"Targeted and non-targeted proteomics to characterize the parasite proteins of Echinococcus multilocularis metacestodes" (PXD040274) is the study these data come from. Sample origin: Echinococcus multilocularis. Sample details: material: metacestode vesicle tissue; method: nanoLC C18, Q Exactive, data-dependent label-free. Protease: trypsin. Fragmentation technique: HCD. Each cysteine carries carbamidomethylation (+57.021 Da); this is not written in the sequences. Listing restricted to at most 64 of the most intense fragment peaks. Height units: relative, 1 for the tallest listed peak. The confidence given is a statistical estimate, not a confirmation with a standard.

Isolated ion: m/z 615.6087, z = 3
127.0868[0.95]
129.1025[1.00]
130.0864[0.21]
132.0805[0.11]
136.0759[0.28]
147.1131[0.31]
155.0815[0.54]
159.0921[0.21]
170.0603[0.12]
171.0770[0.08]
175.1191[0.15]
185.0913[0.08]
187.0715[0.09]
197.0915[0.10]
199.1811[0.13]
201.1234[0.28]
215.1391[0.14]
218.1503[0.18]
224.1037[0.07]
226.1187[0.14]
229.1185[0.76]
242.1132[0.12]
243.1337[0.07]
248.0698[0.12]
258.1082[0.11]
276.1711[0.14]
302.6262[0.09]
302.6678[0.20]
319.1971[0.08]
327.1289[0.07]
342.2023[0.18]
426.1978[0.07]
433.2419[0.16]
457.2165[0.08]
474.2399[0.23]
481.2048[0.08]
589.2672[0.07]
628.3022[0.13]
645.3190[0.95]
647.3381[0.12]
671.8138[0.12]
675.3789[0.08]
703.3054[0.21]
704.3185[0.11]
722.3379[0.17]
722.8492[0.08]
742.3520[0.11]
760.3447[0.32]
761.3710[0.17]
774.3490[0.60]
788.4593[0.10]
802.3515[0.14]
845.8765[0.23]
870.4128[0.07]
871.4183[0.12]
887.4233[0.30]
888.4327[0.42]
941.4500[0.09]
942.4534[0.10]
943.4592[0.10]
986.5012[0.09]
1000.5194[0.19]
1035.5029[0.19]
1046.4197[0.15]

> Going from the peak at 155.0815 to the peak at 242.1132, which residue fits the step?
Peak-to-peak difference 87.0317; matches serine (S), residue mass 87.0320.

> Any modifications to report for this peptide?
The answer is no.

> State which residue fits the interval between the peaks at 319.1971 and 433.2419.
Measured gap 114.0448 versus residue mass 114.0429: a match to asparagine (N).

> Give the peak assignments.
m/z 147.1131: y1
m/z 218.1503: y2
m/z 319.1971: y3
m/z 433.2419: y4
m/z 645.3190: y6
m/z 760.3447: y7
m/z 888.4327: y8
m/z 1035.5029: y9
m/z 628.3022: y11^2
m/z 671.8138: y12^2
m/z 722.3379: y13^2
m/z 802.3515: y14^2
m/z 845.8765: y15^2
m/z 155.0815: b2
m/z 242.1132: b3
m/z 129.1025: y1-18
m/z 130.0864: y1-17
m/z 201.1234: y2-17
m/z 871.4183: y8-17
m/z 224.1037: b3-18
m/z 127.0868: a2
m/z 185.0913: PS internal
m/z 248.0698: SC internal
m/z 276.1711: FK internal
m/z 327.1289: PDN internal
m/z 136.0759: imm(Y)

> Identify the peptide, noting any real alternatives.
{"GPSCTSGYFKDPDNTAK": "99%"}
Looks chimeric with: VEIIANDQGNR, 2+, precursor 614.82. Ions: y1 175.1191, b2 229.1185, b3 342.2023, y4 474.2399, y5 589.2672, y6 703.3054, y7 774.3490, y9 1000.5194